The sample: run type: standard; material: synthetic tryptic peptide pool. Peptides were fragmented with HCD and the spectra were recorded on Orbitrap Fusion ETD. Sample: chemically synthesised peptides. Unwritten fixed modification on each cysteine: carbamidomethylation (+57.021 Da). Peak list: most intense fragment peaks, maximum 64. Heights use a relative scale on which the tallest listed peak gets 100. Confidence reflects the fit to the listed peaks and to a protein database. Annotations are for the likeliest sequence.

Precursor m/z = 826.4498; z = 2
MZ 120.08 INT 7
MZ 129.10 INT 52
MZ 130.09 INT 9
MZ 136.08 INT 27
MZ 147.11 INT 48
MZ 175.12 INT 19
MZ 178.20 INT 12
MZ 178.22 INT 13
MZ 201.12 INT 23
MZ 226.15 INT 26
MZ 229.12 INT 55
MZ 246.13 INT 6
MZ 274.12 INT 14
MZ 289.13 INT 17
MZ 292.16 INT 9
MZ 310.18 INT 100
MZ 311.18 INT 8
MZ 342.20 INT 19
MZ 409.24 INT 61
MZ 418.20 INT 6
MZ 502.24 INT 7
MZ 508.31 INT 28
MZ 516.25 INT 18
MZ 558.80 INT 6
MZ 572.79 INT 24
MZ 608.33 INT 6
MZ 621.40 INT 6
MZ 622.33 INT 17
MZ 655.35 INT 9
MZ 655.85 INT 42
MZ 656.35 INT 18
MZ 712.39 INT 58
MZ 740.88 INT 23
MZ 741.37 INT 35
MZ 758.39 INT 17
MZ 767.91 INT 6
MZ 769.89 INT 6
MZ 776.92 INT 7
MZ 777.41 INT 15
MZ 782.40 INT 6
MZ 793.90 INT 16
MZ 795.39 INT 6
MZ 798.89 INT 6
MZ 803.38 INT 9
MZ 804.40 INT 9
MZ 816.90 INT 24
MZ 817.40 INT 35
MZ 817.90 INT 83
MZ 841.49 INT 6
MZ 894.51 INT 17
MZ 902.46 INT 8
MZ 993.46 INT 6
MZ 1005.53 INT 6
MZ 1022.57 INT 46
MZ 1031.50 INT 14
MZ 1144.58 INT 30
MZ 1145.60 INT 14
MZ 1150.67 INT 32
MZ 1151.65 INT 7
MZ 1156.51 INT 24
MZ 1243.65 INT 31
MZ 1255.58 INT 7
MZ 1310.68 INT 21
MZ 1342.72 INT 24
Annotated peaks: 310.18: y(2), 409.24: y(3), 712.39: y(11)^2, 229.12: b(2), 129.10: y(1)-H2O, 147.11: y(1), 1022.57: y(8), 655.85: y(10)^2, 741.37: b(6)-NH3, 1150.67: y(9), 1243.65: b(10), 1144.58: b(9), 508.31: y(4), 136.08: immonium Y, 572.79: b(9)^2, 1342.72: b(11), 201.12: a(2), 1310.68: y(10), 342.20: b(3), 656.35: y(10)^2 isotope, 516.25: b(8)^2, 289.13: int. CK, 758.39: b(6), 894.51: y(7), 622.33: b(10)^2, 1031.50: b(8), 274.12: int. LC, 292.16: y(2)-H2O, 130.09: y(1)-NH3, 311.18: y(2) isotope, 502.24: b(4), 776.92: y(12)^2, 767.91: y(12)-H2O^2, 246.13: int. LC-CO, 1005.53: y(8)-NH3, 621.40: y(5)
Peptide: VELCKQCLLVVYK
Conf.: 99%
Modified residues: only the fixed ones
Explained intensity: 70%
Termini: one end was not made by the enzyme
Order taken from the database: C7-L8